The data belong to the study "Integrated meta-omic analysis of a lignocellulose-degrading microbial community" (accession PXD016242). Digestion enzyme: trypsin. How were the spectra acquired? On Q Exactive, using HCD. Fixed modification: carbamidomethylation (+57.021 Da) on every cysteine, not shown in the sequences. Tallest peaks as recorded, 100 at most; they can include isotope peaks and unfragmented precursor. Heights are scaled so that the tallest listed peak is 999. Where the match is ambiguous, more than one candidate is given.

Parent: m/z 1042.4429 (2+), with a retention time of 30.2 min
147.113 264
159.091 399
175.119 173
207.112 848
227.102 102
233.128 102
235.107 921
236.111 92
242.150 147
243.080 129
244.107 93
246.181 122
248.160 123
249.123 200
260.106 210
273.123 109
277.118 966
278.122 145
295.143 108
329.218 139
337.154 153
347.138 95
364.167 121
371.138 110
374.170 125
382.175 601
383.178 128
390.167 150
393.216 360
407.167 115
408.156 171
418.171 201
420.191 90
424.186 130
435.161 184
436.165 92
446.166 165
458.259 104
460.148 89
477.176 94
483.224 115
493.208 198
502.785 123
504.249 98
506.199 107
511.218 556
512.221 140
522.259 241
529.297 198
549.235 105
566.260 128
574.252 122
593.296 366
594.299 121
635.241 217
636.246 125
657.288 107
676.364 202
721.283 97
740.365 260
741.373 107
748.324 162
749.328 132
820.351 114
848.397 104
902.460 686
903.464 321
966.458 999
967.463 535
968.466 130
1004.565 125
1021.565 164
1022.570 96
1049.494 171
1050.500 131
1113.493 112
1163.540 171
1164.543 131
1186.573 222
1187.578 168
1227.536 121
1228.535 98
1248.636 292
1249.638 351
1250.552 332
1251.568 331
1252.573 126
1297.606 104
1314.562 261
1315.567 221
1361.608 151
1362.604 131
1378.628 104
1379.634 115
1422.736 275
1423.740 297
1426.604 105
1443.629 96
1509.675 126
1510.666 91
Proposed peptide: SFFEMQSNM[Oxidation]PEFAEM[Oxidation]VK
Posterior probability: 0.99
Mods: oxidation on M9 and oxidation on M15; Formula: C91H134N20O30S3; Calculated mass: 2082.8737 Da; Precursor error: -1.2 ppm; Protein: Membrane protease subunit, stomatin/prohibitin family, contains C-terminal Zn-ribbon domain (Cthe_1756, A3DG98); Order taken from the database: S1-F2, M5-Q6, P10-E11
Ion assignments: 147.113 y1, 207.112 a2, 235.107 b2, 236.111 b2 13C, 246.181 y2, 329.218 y3-CH4SO, 347.138 int MQS, 364.167 b3-H2O, 374.170 int PEF, 382.175 b3, 383.178 b3 13C, 393.216 y3, 408.156 int FEM, 424.186 int FFE, 446.166 int SNM[Oxidation]P, 458.259 y4-CH4SO, 477.176 int QSNM[Oxidation], 483.224 a4, 493.208 b4-H2O, 504.249 y4-H2O, 511.218 b4, 512.221 b4 13C, 522.259 y4, 529.297 y5-CH4SO, 574.252 int PEFAE, 593.296 y5, 594.299 y5 13C, 676.364 y6-CH4SO, 721.283 int PEFAEM[Oxidation], 740.365 y6, 741.373 y6 13C, 902.460 y8-CH4SO, 903.464 y8-CH4SO 13C, 966.458 y8, 967.463 y8 13C, 968.466 y8 13C2, 1049.494 y9-CH4SO, 1050.500 y9-CH4SO 13C, 1113.493 y9, 1163.540 y10-CH4SO, 1164.543 y10-CH4SO 13C, 1227.536 y10, 1228.535 y10 13C, 1314.562 y11, 1315.567 y11 13C, 1378.628 y12-CH4SO, 1379.634 y12-CH4SO 13C, 1509.675 y13-CH4SO, 1510.666 y13-CH4SO 13C